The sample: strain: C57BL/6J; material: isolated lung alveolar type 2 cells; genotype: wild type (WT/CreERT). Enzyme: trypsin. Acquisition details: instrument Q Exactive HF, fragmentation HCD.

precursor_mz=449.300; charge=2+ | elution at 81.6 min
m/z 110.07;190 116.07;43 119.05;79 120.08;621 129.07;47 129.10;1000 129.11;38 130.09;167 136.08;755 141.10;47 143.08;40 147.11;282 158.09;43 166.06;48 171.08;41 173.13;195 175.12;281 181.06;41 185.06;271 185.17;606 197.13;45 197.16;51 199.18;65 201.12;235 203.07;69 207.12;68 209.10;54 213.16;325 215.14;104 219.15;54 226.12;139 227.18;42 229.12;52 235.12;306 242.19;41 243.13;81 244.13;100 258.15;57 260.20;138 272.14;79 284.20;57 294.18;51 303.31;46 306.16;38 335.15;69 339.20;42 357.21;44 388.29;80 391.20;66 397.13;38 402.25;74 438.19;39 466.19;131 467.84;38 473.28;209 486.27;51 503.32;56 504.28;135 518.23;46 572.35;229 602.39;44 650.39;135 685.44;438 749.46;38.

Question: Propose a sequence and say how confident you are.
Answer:
#1 LVLVALNR: 99%

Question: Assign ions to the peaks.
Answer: y1-NH3 at 158.09, y1 at 175.12, a2 at 185.17, b2 at 213.16, y2-NH3 at 272.14, int LVA at 284.20, y3 at 402.25, y4 at 473.28, y5 at 572.35, y6 at 685.44